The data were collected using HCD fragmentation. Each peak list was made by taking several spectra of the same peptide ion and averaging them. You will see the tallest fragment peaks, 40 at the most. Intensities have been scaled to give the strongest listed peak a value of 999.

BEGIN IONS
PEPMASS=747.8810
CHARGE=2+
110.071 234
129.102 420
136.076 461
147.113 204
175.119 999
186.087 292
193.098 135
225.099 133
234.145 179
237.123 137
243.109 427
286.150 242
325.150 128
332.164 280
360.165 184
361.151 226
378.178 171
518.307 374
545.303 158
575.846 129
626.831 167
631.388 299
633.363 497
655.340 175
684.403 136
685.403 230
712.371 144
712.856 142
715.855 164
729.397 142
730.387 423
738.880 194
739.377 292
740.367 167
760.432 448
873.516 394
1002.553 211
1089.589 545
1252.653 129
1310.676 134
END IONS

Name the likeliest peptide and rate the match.
ANGYSELEISQKR (confidence 0.99)

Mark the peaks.
175.119: y1
518.307: y4
631.388: y5
760.432: y6
873.516: y7
1002.553: y8
1089.589: y9
545.303: y9^2
1252.653: y10
626.831: y10^2
655.340: y11^2
186.087: b2
243.109: b3
225.099: b3-H2O
738.880: precursor-H2O^2
136.076: immonium Y
739.377: precursor-H2O^2 M+1

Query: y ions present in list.
y1, y4, y5, y6, y7, y8, y9, y10 and y11.

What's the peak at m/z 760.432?
At m/z 760.432: y6, corresponding to the last 6 residues (EISQKR), charge 1+.

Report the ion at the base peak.
Peak m/z 175.119 -> y1: the last residue (R), charge 1+.

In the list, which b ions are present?
b2 and b3.